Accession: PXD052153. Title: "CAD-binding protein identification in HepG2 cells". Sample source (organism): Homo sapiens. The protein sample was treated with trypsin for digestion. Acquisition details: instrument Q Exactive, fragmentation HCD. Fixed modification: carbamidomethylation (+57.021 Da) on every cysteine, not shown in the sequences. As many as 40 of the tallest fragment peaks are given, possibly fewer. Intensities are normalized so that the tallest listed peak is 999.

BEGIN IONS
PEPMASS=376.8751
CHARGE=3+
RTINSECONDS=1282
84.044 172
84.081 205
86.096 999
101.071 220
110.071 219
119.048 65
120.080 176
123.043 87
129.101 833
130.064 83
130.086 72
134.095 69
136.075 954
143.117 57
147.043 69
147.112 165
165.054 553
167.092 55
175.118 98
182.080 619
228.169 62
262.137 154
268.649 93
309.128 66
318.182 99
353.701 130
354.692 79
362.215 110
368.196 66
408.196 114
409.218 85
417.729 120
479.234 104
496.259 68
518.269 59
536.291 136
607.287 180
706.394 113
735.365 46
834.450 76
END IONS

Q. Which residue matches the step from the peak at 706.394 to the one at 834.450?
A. The gap equals 128.056 and corresponds to glutamine (Q), which has a residue mass of 128.059.

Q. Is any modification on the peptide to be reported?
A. None to report.

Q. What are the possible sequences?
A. VKGGGHVAQIY
Assignment confidence: firm

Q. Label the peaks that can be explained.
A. imm(Q-NH3) 84.044 | imm(K-NH3) 84.081 | imm(L/I) 86.096 | imm(Q) 101.071 | imm(H) 110.071 | b3-H2O^2 134.095 | imm(Y) 136.075 | y1 182.080 | b2 228.169 | b6^2 268.649 | GGGH internal 309.128 | b7^2 318.182 | b8^2 353.701 | b9-NH3^2 409.218 | b9^2 417.729 | b6 536.291 | b8 706.394 | b9 834.450

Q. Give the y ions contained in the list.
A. y1.

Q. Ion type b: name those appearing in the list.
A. b2, b6, b7, b8 and b9.